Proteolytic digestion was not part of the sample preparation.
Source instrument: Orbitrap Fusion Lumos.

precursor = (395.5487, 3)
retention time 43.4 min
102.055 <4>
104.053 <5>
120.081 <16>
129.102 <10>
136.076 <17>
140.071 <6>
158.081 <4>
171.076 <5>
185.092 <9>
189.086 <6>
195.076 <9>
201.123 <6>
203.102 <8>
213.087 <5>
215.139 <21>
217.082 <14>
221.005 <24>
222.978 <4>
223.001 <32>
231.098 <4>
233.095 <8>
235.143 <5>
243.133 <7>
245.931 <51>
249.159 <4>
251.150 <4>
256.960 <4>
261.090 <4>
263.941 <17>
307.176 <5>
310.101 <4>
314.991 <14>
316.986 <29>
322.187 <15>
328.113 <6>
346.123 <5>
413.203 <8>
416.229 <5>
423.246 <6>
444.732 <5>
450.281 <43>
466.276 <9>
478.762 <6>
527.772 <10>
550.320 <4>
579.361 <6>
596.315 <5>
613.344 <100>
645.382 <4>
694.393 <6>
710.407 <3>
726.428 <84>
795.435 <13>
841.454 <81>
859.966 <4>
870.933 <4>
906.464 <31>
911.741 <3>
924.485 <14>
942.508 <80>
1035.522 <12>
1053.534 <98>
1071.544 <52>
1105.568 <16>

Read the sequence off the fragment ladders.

Precursor record: m/z 395.5487 | charge 3+ | neutral mass 1183.624 Da.

y ladder, starting at 19.018 for water plus a proton, read from the C-terminus:
y2 322.187: +303.169 = a mass that would fit F + R
y3 450.281: +128.094 = K
y4 613.344: +163.063 = Y
y5 726.428: +113.084 = L/I
y6 841.454: +115.026 = D
y7 942.508: +101.054 = T
y8 1071.544: +129.036 = E
What remains between the final y ion and the whole peptide (MH+)? 113.09 = L/I

Partial sequence: LETDLYK<303.169>. L = Leu or Ile.

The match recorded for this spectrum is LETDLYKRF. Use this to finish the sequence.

- RF: calculated 303.170, observed 303.169
The whole peptide comes to 1183.624 Da, against 1183.624 measured.

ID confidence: high, 99%
Fragment annotation: y2 (322.187); y3 (450.281); y4 (613.344); y4(2+) (307.176); y5 (726.428); y6 (841.454); y7 (942.508); y8 (1071.544); b2 (243.133); y4-17 (596.315); y7-18 (924.485); y8-18 (1053.534); a2 (215.139); internal TD-28 (189.086); internal ET-28 (203.102); internal ET-18 (213.087); internal TD (217.082); internal ET (231.098); internal ETD-18 (328.113); internal ETD (346.123); imm E (102.055); imm F (120.081); imm Y (136.076)